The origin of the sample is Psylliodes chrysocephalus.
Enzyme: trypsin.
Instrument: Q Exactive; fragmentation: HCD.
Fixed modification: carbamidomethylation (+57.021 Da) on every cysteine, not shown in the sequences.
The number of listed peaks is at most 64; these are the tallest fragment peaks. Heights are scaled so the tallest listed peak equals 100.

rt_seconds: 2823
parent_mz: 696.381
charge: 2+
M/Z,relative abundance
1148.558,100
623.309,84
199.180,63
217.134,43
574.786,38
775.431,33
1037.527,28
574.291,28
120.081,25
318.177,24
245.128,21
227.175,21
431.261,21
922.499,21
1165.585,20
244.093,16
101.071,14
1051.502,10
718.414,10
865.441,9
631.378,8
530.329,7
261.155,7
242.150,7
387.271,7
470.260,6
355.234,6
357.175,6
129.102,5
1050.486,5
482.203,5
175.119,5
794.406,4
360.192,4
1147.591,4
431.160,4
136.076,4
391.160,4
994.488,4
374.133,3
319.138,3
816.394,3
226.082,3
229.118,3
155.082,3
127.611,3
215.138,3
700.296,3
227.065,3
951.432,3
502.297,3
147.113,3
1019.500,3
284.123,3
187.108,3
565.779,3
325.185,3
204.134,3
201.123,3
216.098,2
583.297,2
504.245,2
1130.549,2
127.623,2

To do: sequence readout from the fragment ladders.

Precursor m/z 696.381 at 2+ works out to 1390.747 Da neutral mass.

In the y series, reading runs from the C-terminus and begins at water plus a proton (19.018):
y1 147.113: +128.095 = K
y2 204.134: +57.021 = G
y3 261.155: +57.021 = G
y4 318.177: +57.022 = G
y5 431.261: +113.084 = L/I
y6 530.329: +99.068 = V
y7 631.378: +101.049 = T
y8 718.414: +87.036 = S
y9 775.431: +57.017 = G
y10 922.499: +147.068 = F
y11 1037.527: +115.028 = D
y12 1165.585: +128.058 = Q
MH+ - last y ion: 226.17 = a gap consistent with L/I + L/I

b ladder (N-terminus first), start = proton (1.007):
b2 227.175: +226.168 = a gap consistent with L/I + L/I
b3 355.234: +128.059 = Q
b4 470.260: +115.026 = D

Together the steps give {226.168}QDFGSTVLGGGK, with each open stretch written as its mass. Mass does not tell L from I, so L stands for either.

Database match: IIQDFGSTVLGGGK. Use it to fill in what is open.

226.168 = II (calculated 226.168)
The peptide's calculated mass is 1390.746 Da.

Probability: 99%
Fragment matches:
- immonium Q, 101.071
- immonium F, 120.081
- y1-H2O, 129.102
- y1, 147.113
- y2-NH3, 187.108
- a2, 199.180
- internal TV, 201.123
- y2, 204.134
- internal QD-CO, 216.098
- b2, 227.175
- internal IQ, 242.150
- internal QD, 244.093
- y3, 261.155
- y4, 318.177
- b3, 355.234
- internal IQD, 357.175
- internal QDF, 391.160
- y5, 431.261
- b4, 470.260
- internal IQDF, 504.245
- y6, 530.329
- y12-H2O++, 574.291
- y12-NH3++, 574.786
- y12++, 583.297
- y7, 631.378
- y8, 718.414
- y9, 775.431
- y10, 922.499
- y11, 1037.527
- y12-NH3, 1148.558
- y12, 1165.585
Likely also present: FPPGEAYEDVIR [z=2] - y1 175.119, b2 245.128, y3 387.271, y4 502.297, y6 794.406, y7 865.441, y8 994.488, y9 1051.502